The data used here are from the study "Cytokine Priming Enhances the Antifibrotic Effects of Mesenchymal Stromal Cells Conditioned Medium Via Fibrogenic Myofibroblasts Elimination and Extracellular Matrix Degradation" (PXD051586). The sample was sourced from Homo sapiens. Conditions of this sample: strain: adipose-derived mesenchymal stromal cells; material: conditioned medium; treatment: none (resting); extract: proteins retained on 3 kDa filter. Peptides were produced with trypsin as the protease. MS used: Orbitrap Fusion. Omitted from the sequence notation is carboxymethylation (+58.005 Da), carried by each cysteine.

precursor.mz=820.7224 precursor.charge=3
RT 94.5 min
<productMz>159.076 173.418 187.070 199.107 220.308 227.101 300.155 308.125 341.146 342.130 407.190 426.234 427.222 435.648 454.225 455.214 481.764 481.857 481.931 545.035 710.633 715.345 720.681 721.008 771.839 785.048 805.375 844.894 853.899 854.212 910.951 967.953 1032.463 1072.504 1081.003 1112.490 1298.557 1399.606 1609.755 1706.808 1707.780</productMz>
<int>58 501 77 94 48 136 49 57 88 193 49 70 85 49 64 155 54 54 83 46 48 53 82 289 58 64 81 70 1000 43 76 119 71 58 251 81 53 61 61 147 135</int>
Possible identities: {"DAIPEN[+0.9840]LPPLTADFAEDKDVCK": 0.95}
Error: +1.6 ppm | Share of listed intensity explained: 65% | Protein match: Albumin (ALB, P02769) | Residues: 319-340 | Species: Bos taurus | Precursor neutral mass: 2459.145 Da
Assignments:
| m/z | ion |
|---|---|
| 159.076 | a2 |
| 187.070 | b2 |
| 199.107 | int PE-28 |
| 227.101 | int PE |
| 300.155 | b3 |
| 308.125 | y2 |
| 342.130 | int PEN[+0.9840] |
| 407.190 | y3 |
| 455.214 | int IPEN[+0.9840] |
| 721.008 | y19^3 |
| 805.375 | y14^2 |
| 844.894 | y15-18^2 |
| 853.899 | y15^2 |
| 967.953 | y17^2 |
| 1032.463 | y18^2 |
| 1072.504 | y19-17^2 |
| 1081.003 | y19^2 |
| 1112.490 | y9 |
| 1298.557 | y11 |
| 1399.606 | y12 |
| 1609.755 | y14 |
| 1706.808 | y15 |